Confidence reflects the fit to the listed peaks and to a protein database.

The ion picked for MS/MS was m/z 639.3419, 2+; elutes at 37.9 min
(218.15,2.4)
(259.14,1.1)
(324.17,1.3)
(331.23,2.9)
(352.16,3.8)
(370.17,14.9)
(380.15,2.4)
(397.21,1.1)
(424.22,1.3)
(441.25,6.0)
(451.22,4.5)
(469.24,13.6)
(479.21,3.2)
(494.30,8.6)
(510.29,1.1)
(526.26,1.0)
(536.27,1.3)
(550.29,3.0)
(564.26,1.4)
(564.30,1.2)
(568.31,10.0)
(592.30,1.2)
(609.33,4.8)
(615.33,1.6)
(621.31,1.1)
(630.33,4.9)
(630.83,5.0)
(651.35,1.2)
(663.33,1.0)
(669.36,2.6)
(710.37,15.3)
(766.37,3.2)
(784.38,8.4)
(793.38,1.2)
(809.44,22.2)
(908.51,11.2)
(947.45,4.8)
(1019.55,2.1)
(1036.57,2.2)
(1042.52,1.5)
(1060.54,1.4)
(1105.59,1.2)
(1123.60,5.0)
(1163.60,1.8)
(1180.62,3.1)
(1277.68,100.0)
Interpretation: PGSQVVTDYLAK [firm, 99%]
Modified residues: none
Formula: C57H92N14O19
Error: +2.3 ppm
Matched intensity: 93%
Backbone bonds with an ion: 10 of 11
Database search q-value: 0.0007
From protein: Aconitate hydratase (acnA, A0A0H3CE29)
Location: 472-483
Protein's organism: Caulobacter vibrioides
Termini: one end was not made by the enzyme
Assigned peaks: prec at 1277.68, y7 at 809.44, y6 at 710.37, b4 at 370.17, b5 at 469.24, y8 at 908.51, b6 at 568.31, y4 at 494.30, b8 at 784.38, a5 at 441.25, prec-NH3++ at 630.83, y10 at 1123.60, prec-H2O++ at 630.33, b9 at 947.45, y5 at 609.33, b4-H2O at 352.16, b8-H2O at 766.37, internal VTDY at 479.21, y11 at 1180.62, b6-H2O at 550.29, y3 at 331.23, b7 at 669.36, y2 at 218.15, internal TDY at 380.15, y9 at 1036.57, y9-NH3 at 1019.55, y11-NH3 at 1163.60, b10-H2O at 1042.52, b10 at 1060.54, b7-H2O at 651.35, y10-H2O at 1105.59, y5-NH3 at 592.30

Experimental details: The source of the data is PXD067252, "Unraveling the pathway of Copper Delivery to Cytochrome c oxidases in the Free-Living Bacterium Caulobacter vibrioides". Origin (species): Caulobacter vibrioides NA1000. Cleaved with trypsin. Tandem mass spectra were obtained on timsTOF Pro.